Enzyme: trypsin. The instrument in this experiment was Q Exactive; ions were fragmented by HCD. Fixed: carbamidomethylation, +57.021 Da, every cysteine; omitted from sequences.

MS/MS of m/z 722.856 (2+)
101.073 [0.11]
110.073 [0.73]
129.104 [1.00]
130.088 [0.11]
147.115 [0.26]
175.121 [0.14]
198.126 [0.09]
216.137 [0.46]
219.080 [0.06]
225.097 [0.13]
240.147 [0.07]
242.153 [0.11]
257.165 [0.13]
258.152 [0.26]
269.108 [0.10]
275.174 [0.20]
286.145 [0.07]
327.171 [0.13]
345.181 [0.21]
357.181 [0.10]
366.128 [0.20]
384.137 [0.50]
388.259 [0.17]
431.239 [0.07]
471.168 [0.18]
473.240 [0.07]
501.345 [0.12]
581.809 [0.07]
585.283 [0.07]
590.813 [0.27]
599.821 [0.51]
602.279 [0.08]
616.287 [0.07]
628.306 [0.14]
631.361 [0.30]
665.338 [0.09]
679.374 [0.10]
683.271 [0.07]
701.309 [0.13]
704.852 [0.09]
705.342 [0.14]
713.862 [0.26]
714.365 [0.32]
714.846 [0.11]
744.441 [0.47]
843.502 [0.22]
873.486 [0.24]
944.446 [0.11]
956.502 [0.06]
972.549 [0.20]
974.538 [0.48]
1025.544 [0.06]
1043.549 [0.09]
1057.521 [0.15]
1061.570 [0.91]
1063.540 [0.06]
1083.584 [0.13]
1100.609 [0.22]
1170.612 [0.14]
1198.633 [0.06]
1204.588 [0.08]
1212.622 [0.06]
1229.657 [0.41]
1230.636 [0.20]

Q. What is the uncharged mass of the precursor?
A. With 1.00728 as the proton mass, (m/z − 1.00728) × 2 = 1443.697 Da.

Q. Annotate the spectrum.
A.
| m/z | ion |
|---|---|
| 175.121 | y1+ |
| 431.239 | y3+ |
| 631.361 | y5+ |
| 744.441 | y6+ |
| 873.486 | y7+ |
| 974.538 | y8+ |
| 1061.570 | y9+ |
| 1198.633 | y10+ |
| 599.821 | y10++ |
| 665.338 | y11++ |
| 384.137 | b3+ |
| 471.168 | b4+ |
| 1043.549 | y9-H2O+ |
| 590.813 | y10-H2O++ |
| 366.128 | b3-H2O+ |
| 219.080 | a2+ |
| 242.153 | internal-LQ |
| 269.108 | internal-MH |
| 101.073 | immonium Q |
| 110.073 | immonium H |

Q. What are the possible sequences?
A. DMHSTEISLQQR - high, 99%